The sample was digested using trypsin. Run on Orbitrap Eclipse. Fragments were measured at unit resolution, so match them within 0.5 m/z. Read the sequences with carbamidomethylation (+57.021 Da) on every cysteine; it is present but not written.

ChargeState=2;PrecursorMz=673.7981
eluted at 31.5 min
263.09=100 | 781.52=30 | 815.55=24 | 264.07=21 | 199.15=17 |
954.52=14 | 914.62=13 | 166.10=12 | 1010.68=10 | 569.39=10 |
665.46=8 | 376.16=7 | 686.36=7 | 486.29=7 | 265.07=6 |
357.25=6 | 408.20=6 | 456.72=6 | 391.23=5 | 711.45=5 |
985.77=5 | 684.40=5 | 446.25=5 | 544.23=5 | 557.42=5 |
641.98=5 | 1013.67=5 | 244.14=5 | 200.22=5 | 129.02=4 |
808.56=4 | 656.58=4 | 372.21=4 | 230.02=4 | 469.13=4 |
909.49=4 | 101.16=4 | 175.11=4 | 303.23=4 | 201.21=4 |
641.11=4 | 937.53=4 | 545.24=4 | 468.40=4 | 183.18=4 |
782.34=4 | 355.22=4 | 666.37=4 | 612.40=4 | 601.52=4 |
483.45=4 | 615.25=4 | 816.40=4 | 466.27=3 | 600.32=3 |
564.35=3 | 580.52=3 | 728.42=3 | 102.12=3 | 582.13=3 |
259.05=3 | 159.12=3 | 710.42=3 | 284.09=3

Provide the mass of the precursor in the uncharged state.
The value is 1345.582 Da, the product of (m/z − 1.00728) and 2.

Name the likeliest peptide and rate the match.
QVEENQNELPM(+15.99)
ID confidence: 99%

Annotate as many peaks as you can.
101.16 is a1, 166.10 is y1, 263.09 is y2, 357.25 is b3, 376.16 is y3, 486.29 is b4, 600.32 is b5, 710.42 is b6-H2O, 728.42 is b6, 954.52 is b8-NH3

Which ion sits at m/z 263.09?
m/z 263.09 = y2; the last 2 residues (PM), charge 1+.

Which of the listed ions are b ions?
b3, b4, b5 and b6.

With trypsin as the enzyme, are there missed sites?
Missed sites: 0.

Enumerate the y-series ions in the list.
y1, y2 and y3.